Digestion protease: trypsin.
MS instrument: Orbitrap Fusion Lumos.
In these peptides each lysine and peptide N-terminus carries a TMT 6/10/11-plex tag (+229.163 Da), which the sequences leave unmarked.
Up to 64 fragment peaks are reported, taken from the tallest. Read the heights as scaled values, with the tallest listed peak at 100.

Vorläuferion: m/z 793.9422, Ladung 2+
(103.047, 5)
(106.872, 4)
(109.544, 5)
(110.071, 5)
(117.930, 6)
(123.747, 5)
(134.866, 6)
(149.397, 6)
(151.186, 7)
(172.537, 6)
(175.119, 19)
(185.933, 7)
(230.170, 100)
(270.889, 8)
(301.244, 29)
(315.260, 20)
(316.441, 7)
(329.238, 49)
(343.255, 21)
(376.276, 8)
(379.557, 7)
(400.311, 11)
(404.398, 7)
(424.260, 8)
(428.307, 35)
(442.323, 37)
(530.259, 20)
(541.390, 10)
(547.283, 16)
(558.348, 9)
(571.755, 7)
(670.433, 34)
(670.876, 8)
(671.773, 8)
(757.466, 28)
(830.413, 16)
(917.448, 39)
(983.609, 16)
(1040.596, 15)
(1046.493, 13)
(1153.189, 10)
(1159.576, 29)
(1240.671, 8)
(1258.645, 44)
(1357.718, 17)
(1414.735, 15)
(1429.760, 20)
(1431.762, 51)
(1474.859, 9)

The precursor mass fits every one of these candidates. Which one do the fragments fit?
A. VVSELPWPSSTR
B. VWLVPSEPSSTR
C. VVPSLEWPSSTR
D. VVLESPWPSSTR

D, i.e. VVLESPWPSSTR. The counts of b and y ions that match are 9 for A, 5 for B, 7 for C and 13 for D.

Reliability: 0.99
Explained peaks: 175.12 y1, 230.17 intact tag, 301.24 a1, 329.24 b1, 400.31 a2, 428.31 b2, 530.26 y5-17, 541.39 b3, 547.28 y5, 670.43 b4, 757.47 b5, 830.41 y7, 917.45 y8, 1040.60 b7, 1046.49 y9, 1159.58 y10, 1258.65 y11